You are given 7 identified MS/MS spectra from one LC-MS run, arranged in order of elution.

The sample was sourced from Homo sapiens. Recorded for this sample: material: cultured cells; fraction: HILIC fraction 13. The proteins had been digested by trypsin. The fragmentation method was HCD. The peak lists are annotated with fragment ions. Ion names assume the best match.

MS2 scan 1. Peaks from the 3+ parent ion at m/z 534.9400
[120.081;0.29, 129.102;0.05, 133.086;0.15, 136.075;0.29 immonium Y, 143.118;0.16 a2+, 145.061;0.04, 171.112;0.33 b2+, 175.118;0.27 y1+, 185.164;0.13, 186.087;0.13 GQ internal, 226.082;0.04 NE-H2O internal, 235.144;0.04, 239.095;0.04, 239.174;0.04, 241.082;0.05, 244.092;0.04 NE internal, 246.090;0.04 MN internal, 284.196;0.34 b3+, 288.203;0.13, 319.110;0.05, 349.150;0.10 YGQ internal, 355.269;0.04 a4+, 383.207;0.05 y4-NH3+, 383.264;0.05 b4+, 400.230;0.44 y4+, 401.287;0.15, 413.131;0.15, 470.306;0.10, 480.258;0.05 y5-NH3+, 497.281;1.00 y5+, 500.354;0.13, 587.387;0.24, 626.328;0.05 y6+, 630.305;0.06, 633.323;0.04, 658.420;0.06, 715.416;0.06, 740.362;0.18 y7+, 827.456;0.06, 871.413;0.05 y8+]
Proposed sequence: VALVYGQMNEPPGAR picked at isotope +1
Est. probability: 0.85
Alternative assignments: VALVYGQ(deam)MNEPPGAR, 0.05
The 1 Da shift has two readings: isotope or deamidation.
Molecular formula: C70H112N20O21S
Monoisotopic mass: 1600.8032 Da
Order taken from the database: V1-A2, Y5-Q7, P12-A14

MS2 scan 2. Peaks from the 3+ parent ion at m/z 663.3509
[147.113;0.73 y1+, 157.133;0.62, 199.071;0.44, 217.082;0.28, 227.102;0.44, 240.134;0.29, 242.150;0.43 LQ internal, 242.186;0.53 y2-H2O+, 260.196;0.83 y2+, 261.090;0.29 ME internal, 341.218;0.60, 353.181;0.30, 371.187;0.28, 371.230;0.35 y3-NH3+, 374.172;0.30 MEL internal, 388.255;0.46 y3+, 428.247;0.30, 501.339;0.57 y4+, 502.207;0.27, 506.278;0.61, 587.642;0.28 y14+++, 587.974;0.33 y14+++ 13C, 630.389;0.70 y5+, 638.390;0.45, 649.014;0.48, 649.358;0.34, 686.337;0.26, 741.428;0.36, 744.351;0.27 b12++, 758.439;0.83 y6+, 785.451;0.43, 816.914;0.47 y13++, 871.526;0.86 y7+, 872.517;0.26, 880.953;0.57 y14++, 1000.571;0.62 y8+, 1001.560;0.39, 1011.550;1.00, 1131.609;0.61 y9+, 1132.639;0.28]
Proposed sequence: (carb)-ALKDEEKMELQEIQLK
Est. probability: 0.99
Molecular formula: C85H146N22O30S
Monoisotopic mass: 1987.0296 Da
Precursor mass error: +0.6 ppm
Order taken from the database: A1-L2, D4-K7

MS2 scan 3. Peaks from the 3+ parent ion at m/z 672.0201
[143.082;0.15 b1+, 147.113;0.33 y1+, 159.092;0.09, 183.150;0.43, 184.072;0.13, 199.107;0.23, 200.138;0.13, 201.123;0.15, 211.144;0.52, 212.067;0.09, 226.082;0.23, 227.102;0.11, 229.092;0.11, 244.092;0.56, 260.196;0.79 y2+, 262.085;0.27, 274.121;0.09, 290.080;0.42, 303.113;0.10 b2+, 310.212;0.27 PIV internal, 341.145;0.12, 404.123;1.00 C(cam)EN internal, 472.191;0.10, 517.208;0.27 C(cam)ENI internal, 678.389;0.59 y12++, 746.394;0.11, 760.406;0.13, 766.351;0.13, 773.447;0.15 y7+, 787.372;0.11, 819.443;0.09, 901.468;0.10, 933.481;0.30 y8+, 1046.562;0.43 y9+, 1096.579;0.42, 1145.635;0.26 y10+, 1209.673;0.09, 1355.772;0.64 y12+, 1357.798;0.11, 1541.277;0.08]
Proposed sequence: (carb)-VC(cam)ENIPIVLC(cam)GNKVDIK
Est. probability: 0.99
Molecular formula: C86H148N24O27S2
Monoisotopic mass: 2013.0387 Da
Precursor mass error: -0.1 ppm
Order taken from the database: E3-I5, P6-I7, G11-D15

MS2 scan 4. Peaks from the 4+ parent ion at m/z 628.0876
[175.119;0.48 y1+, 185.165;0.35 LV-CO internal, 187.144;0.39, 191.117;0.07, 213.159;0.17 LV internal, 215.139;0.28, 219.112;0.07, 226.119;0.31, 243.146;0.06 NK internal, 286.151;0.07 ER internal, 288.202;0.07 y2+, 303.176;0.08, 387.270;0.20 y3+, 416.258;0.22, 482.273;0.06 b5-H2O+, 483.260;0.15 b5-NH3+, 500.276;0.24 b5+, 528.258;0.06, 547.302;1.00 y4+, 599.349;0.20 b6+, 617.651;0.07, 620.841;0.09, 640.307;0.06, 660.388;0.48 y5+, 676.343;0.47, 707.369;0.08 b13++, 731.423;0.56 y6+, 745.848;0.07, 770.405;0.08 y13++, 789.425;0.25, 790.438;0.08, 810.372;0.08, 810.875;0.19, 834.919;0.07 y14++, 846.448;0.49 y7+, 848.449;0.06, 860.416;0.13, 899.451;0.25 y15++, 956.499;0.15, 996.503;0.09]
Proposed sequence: GSNKLVIEEAERSIHDALC(cam)VIR
Est. probability: 0.99
Molecular formula: C106H181N33O35S
Monoisotopic mass: 2508.3119 Da
Precursor mass error: +3.8 ppm
Order taken from the database: G1-L5, A10-S13, I14-H15

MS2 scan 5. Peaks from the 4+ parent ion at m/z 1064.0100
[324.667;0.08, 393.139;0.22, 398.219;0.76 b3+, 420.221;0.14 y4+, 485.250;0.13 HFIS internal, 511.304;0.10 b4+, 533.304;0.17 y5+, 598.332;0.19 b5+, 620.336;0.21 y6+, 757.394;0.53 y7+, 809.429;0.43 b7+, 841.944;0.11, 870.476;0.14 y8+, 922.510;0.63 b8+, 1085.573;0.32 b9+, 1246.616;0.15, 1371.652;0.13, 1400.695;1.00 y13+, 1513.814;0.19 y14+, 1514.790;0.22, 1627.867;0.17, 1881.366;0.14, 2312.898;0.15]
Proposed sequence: IHFISPNIYC(cam)C(cam)GAGTAADTDMTTQLISSNLELHSLSTGR picked at isotope +1
Est. probability: 0.90
Molecular formula: C180H287N51O62S3
Monoisotopic mass: 4251.0035 Da
Order taken from the database: I1-F3, P6-N7, C10-L25, S27-E31, S36-R39

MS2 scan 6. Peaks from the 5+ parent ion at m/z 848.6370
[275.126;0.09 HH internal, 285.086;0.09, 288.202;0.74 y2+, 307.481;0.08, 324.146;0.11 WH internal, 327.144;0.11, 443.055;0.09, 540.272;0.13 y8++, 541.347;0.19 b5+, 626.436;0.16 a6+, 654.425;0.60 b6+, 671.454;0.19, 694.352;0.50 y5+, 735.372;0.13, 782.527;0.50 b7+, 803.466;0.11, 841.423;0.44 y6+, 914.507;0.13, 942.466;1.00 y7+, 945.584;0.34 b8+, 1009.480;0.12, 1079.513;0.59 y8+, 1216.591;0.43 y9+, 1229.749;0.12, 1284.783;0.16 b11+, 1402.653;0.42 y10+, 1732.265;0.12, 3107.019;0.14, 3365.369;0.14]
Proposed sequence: RGILTLKYPIEHGIITNWDDMEKIWHHTFYNELR
Est. probability: 0.90
Molecular formula: C196H292N52O52S
Monoisotopic mass: 4238.1524 Da
Precursor mass error: -0.9 ppm
Order taken from the database: R1-T5, P9-E11, H12-I24, Y30-E32, L33-R34

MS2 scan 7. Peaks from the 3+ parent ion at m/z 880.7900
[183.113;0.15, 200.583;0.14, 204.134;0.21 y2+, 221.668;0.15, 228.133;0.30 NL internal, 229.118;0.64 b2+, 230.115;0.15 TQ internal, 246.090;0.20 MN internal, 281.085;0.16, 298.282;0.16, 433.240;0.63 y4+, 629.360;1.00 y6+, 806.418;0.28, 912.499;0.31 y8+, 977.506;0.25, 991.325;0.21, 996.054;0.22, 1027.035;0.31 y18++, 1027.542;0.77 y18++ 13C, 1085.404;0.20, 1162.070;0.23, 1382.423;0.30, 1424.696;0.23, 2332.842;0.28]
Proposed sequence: IDMNLTDLLGELQRDPWPVTQGK picked at isotope +1
Est. probability: 0.90
Molecular formula: C116H187N31O37S
Monoisotopic mass: 2638.3425 Da
Order taken from the database: I1-D2, M3-L5, T6-D15, P16-W17, P18-V19, T20-Q21, G22-K23